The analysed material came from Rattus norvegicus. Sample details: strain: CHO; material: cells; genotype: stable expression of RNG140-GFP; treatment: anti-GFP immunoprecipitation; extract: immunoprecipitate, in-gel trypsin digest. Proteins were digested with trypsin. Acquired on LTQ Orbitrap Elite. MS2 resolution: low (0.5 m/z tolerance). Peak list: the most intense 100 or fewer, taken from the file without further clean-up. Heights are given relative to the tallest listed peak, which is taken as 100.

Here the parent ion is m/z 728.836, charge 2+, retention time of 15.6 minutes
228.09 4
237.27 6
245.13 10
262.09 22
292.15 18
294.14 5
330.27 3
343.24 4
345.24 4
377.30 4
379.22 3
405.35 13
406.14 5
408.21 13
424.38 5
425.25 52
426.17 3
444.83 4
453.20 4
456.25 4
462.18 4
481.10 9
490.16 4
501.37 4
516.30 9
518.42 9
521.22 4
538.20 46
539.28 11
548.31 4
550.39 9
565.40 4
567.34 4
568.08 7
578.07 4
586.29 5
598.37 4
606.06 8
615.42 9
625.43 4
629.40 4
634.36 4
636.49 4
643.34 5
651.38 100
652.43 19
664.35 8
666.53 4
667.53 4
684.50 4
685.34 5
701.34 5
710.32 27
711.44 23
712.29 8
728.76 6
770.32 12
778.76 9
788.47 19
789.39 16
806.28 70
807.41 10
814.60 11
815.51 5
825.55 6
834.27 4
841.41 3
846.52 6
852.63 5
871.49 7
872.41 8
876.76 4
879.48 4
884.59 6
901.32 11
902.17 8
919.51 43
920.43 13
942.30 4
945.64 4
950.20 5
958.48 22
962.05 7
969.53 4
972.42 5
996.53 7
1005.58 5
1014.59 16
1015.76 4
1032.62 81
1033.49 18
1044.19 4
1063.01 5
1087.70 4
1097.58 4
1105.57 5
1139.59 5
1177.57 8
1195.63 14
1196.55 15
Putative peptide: YSTFSGYLLYQD, 99%
Modified residues: none; Matched intensity: 58%; Bond coverage: 8 of 11; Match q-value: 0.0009
Peak labels: 262.09 [y2], 425.25 [y3], 538.20 [y4], 651.38 [y5], 814.60 [y6], 871.49 [y7], 958.48 [y8], 1105.57 [y9], 586.29 [b5], 643.34 [b6], 806.28 [b7], 919.51 [b8], 1032.62 [b9], 1195.63 [b10], 245.13 [y2-NH3], 408.21 [y3-NH3], 521.22 [y4-NH3], 634.36 [y5-NH3], 788.47 [b7-H2O], 1014.59 [b9-H2O], 1177.57 [b10-H2O], 426.17 [y3 iso1], 539.28 [y4 iso1], 652.43 [y5 iso1], 807.41 [b7 iso1], 815.51 [y6 iso1], 920.43 [b8 iso1], 1015.76 [b9-H2O iso1], 1033.49 [b9 iso1]